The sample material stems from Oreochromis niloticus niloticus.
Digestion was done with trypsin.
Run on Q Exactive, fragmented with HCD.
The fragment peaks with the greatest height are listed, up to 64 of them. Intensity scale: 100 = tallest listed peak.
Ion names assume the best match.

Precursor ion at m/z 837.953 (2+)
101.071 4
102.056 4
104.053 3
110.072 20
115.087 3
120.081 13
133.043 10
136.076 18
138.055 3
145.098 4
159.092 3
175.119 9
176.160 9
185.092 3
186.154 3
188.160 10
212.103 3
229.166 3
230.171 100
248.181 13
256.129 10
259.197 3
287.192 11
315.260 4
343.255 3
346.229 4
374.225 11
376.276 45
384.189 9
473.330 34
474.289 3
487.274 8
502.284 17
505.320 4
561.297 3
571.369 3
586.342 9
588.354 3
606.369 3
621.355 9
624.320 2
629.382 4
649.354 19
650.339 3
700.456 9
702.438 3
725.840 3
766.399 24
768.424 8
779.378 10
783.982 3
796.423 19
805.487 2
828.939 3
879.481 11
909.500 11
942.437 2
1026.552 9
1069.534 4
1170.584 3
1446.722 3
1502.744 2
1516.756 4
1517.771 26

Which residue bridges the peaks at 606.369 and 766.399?
Measured gap 160.030 versus residue mass 160.031: a match to cysteine (C) with carbamidomethylation.

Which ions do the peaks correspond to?
376.28	y1
505.32	y2
606.37	y3
766.40	y4
879.48	y5
1026.55	y6
287.19	b1
374.23	b2
502.28	b3
649.35	b4
796.42	b5
909.50	b6
1069.53	b7
1170.58	b8
588.35	y3-H2O
259.20	a1
346.23	a2
474.29	a3
621.36	a4
768.42	a5
828.94	prec-H2O++
101.07	immonium Q
102.06	immonium E
120.08	immonium F
133.04	immonium C(cam)
230.17	cleaved tag

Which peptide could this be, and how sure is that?
[TMT6plex]-GSQFFIC[Carbamidomethyl]TEK[TMT6plex]
Est. probability: 99%